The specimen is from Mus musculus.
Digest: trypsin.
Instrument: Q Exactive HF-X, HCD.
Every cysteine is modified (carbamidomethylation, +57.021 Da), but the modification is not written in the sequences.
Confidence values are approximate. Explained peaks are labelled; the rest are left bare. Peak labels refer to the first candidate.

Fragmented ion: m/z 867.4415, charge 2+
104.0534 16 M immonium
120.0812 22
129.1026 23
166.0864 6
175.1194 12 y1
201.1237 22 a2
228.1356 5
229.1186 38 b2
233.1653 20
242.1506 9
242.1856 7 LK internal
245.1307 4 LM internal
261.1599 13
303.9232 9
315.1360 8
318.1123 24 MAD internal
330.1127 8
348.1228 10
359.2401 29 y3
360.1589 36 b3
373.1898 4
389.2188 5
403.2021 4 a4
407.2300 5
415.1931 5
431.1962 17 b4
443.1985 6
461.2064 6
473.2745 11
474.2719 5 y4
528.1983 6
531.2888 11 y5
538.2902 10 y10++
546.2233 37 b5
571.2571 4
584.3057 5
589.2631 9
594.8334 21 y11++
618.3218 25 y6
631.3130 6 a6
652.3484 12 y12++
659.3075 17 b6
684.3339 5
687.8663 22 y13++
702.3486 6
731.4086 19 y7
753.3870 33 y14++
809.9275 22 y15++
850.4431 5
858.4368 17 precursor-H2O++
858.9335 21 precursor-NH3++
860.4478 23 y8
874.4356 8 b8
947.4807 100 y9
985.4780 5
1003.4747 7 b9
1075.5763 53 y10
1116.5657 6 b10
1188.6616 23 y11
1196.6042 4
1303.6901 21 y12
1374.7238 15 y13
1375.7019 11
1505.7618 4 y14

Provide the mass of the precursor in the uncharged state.
The neutral mass is 1732.868 Da, from (m/z − 1.00728) × 2.

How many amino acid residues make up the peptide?
Its length is 16 residues.

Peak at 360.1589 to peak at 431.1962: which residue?
gap=71.0373; residue=alanine (A); residue mass=71.0371

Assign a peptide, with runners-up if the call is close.
DLMADLKSEISGDLAR - 0.99

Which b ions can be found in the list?
b2, b3, b4, b5, b6, b8, b9 and b10.

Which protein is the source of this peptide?
Annexin A6 (Anxa6, P14824), residues 412 to 427; it is shared, with other genes numbering 1.

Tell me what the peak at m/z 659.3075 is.
m/z 659.3075 is assigned as b6, that is, the first 6 residues (DLMADL), charge 1+.